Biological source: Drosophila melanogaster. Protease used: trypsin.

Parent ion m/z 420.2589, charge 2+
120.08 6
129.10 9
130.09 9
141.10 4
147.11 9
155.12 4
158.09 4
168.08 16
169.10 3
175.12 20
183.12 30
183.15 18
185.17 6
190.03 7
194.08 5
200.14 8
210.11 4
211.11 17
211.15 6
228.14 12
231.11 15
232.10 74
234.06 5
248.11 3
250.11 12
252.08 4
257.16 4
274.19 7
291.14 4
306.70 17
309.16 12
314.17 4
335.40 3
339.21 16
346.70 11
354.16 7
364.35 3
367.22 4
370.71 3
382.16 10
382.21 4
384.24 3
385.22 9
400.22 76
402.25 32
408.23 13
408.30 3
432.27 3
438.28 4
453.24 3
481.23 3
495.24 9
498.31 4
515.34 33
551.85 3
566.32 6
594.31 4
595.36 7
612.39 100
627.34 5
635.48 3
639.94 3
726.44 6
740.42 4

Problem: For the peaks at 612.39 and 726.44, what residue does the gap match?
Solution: Gap: 114.05 | Match: asparagine (N) | Residue mass: 114.04

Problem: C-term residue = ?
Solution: Arginine, written R.

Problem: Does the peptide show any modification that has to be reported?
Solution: No modifications to list.

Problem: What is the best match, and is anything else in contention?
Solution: LNPLQVR
Estimated probability: 99%

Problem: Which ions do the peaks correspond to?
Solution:
175.12 y(1)
274.19 y(2)
402.25 y(3)
515.34 y(4)
612.39 y(5)
306.70 y(5) 2+
726.44 y(6)
228.14 b(2)
438.28 b(4)
158.09 y(1)-NH3
257.16 y(2)-NH3
385.22 y(3)-NH3
498.31 y(4)-NH3
595.36 y(5)-NH3
211.11 b(2)-NH3
200.14 a(2)
339.21 internal-PLQ

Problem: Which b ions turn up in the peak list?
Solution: b2 and b4.

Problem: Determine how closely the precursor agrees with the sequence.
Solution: Taking 420.2585 as the calculated m/z, the error equals +0.9 ppm.

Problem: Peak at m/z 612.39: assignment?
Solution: For m/z 612.39, the assignment is y(5): the last 5 residues (PLQVR), charge 1+.